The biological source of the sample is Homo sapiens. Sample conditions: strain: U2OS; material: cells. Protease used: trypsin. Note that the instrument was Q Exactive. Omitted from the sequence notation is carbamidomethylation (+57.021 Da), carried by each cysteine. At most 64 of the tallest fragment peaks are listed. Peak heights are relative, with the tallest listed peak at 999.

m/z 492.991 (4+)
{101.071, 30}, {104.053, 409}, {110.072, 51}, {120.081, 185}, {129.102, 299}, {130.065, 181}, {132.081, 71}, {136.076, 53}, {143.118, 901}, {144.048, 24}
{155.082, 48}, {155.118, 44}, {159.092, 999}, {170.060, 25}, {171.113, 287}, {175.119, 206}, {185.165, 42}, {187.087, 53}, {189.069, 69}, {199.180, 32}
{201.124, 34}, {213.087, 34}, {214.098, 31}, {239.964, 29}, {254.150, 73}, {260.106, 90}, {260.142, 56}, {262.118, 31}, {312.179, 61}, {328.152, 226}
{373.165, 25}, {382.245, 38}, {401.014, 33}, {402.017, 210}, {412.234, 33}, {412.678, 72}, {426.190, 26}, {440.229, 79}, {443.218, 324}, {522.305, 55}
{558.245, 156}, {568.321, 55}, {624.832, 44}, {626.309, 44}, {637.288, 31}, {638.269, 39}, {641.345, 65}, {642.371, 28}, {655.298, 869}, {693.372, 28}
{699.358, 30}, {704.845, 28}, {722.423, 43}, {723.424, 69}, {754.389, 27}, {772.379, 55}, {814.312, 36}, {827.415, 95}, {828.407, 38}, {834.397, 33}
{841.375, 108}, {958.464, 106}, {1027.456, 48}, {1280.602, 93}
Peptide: AVMGAMKPGVWWPDMHR, firm
Modifications: none
Chemical formula: C89H133N25O20S3
Organism: Homo sapiens
Neutral mass: 1967.935 Da
Peaks accounted for: 104.053 imm(M), 110.072 imm(H), 143.118 a2, 155.082 internal PG, 159.092 imm(W), 171.113 b2, 175.119 y1, 189.069 internal MG, 213.087 internal PD, 254.150 internal PGV, 260.106 internal MGA, 260.142 internal MK, 312.179 y2, 328.152 y5^2+, 373.165 internal WW, 382.245 internal KPGV, 412.678 y6-NH3^2+, 426.190 y3-NH3, 440.229 internal PGVW, 443.218 y3, 558.245 y4, 626.309 internal PGVWW, 637.288 y5-H2O, 638.269 y5-NH3, 655.298 y5, 704.845 y11^2+, 834.397 y14^2+, 841.375 y6, 1027.456 y7, 1280.602 y10